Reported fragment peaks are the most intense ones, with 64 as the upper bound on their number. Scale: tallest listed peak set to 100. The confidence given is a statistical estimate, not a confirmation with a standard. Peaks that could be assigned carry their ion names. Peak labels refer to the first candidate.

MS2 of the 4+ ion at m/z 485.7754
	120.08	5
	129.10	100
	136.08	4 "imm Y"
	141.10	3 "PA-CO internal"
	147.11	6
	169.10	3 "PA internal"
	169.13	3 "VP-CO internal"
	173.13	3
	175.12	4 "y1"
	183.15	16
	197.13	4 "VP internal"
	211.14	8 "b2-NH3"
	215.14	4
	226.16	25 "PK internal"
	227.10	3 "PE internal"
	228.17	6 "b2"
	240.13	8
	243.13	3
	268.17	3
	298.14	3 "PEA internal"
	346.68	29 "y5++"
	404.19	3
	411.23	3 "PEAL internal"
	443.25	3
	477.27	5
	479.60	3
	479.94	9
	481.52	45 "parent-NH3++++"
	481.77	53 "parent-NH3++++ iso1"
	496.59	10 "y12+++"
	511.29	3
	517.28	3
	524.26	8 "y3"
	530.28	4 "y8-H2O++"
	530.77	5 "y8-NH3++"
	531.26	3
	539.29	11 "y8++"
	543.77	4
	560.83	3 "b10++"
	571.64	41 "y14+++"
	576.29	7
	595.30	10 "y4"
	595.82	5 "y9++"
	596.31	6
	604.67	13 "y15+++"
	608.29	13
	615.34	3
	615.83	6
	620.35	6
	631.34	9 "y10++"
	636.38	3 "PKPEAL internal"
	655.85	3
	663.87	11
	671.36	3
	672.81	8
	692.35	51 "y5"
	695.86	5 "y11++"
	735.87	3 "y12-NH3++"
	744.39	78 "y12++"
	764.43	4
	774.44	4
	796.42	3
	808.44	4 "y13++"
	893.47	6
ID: KVPKPEALQEKPAWYR - 99%
Modifications: none
Molecular formula: C91H142N24O23
Calculated mass: 1939.0680 Da
Mass error: +2.3 ppm
Precursor neutral mass: 1939.072 Da
Residues the ladder does not order: Q9-E10, W14-Y15

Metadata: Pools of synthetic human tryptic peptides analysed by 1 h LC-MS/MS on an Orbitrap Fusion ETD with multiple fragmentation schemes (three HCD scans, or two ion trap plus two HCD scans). Conditions of this sample: run type: standard. Method used for fragmentation: HCD. The sample consists of synthetic peptides.